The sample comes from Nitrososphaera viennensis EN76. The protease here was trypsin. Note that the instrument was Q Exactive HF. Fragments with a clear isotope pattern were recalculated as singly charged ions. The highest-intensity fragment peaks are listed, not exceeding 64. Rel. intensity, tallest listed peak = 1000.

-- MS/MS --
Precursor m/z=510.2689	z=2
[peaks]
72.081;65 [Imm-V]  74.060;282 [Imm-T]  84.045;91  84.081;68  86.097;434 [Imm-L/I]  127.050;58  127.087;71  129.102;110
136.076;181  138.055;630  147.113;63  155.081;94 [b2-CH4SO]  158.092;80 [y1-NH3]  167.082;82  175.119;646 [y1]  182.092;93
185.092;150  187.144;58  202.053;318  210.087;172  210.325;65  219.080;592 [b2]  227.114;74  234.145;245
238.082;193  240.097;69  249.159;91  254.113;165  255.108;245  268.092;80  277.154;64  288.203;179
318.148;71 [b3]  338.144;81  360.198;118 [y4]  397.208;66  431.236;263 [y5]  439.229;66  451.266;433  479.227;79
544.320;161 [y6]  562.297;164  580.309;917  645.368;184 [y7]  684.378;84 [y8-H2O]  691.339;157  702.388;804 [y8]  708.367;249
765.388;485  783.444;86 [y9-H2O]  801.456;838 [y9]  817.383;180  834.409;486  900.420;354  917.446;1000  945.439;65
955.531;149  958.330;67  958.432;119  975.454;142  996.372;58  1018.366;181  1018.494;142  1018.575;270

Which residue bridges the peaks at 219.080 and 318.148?
The spacing of 99.068 matches valine (V), whose residue mass is 99.068.

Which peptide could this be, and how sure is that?
AM(ox)VGTIAGAGR
Match probability: 99%

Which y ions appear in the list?
y1, y4, y5, y6, y7, y8 and y9.

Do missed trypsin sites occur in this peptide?
The peptide contains none.

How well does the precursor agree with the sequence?
Referenced to the computed m/z of 510.2688, the error is +0.3 ppm.

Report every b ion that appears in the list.
b2 and b3.